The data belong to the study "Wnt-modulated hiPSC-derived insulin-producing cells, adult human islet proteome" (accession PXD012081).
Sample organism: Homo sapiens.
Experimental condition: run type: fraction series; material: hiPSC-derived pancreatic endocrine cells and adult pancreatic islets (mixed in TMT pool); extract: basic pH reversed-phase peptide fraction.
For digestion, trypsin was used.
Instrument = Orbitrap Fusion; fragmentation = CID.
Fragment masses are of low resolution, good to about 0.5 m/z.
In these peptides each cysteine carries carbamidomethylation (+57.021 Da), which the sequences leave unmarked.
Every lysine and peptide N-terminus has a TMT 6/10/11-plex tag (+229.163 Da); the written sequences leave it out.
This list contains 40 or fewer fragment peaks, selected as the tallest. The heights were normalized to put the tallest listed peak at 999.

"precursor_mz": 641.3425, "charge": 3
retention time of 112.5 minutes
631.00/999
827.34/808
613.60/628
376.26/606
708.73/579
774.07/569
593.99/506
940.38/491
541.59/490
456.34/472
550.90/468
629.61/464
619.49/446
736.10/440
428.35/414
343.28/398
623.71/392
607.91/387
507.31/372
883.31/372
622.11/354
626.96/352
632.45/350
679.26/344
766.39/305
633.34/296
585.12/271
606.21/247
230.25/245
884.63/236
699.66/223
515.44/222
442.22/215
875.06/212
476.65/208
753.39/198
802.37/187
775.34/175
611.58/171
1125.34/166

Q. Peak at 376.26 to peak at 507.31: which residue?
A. Here the gap is 131.05, a match for methionine (M) with its residue mass of 131.04.

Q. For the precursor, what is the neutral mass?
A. 1921.006 Da, which is the difference m/z − 1.00728 multiplied by 3.

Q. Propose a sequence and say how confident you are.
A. VVPNPFSESGGDMK
How sure: confident

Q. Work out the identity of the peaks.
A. 376.26 y1, 428.35 b2, 442.22 b6++, 476.65 y7++ or b7-H2O++, 507.31 y2, 593.99 y9++ or b9++, 622.11 y3, 679.26 y4, 699.66 y11++ or b12-H2O++, 708.73 b12++, 736.10 y5, 774.07 b13++, 883.31 b6

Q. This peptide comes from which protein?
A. DNA ligase 3 (LIG3, P49916), residues 122 to 135.

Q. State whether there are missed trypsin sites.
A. None were missed.

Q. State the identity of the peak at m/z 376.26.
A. m/z 376.26 is y1: the last residue (K), charge 1+.